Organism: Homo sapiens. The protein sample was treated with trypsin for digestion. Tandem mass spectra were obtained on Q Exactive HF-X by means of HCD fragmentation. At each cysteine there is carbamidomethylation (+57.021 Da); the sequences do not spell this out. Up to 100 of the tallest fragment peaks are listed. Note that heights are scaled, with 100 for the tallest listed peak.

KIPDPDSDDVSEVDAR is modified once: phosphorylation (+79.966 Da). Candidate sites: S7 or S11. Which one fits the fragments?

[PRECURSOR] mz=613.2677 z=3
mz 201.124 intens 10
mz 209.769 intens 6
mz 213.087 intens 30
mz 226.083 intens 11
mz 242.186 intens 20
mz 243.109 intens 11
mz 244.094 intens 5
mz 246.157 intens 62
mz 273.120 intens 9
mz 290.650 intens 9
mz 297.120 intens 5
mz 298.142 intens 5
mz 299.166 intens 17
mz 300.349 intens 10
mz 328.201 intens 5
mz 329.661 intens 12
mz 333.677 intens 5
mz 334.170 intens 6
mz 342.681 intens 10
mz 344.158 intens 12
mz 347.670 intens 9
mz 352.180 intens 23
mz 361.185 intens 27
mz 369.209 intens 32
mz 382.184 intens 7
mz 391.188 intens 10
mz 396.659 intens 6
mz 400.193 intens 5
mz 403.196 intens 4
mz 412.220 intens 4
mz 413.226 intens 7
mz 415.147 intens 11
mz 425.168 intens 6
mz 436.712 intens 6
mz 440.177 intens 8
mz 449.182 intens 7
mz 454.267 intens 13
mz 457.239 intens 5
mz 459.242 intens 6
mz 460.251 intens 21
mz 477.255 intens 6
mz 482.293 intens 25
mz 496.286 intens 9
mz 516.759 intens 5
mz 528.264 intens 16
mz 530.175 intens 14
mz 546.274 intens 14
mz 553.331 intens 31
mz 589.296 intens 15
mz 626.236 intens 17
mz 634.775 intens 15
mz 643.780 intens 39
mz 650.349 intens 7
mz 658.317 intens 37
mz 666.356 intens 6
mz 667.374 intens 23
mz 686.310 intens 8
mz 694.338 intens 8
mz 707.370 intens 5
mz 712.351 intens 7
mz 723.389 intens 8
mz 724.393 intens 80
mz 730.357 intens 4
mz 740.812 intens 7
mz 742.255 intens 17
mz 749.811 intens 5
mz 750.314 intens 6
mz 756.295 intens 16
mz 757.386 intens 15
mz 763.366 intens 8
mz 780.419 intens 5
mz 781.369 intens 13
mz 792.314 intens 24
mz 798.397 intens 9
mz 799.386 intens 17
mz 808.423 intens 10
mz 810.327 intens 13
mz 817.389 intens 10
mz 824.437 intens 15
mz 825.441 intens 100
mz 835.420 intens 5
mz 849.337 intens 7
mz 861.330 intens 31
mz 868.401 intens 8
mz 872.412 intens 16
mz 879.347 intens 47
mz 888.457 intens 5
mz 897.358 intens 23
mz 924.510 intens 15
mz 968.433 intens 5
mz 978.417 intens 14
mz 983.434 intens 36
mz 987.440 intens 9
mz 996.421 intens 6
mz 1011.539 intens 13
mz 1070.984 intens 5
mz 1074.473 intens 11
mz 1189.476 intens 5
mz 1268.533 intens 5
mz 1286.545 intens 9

Modification at S11 explains y6 at 756.295, b8 at 868.401 and b9 at 983.434; modification at S7 does not. So it is S11: KIPDPDSDDVS[Phospho]EVDAR.

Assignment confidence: 99%
Peak labels:
  246.157 y2
  361.185 y3
  460.251 y4
  589.296 y5
  756.295 y6
  242.186 b2
  454.267 b4
  666.356 b6
  333.677 b6++
  868.401 b8
  983.434 b9
  344.158 y3-NH3
  658.317 y6-H3PO4
  329.661 y6-H3PO4++
  757.386 y7-H3PO4
  872.412 y8-H3PO4
  436.712 y8-H3PO4++
  987.440 y9-H3PO4
  1074.473 y10-H3PO4
  1286.545 y12-H3PO4
  643.780 y12-H3PO4++
  749.811 y14-H3PO4++
  415.147 int. DPDS
  425.168 int. PDPD
  530.175 int. PDSDD
  750.314 y14-H3PO4++ isotope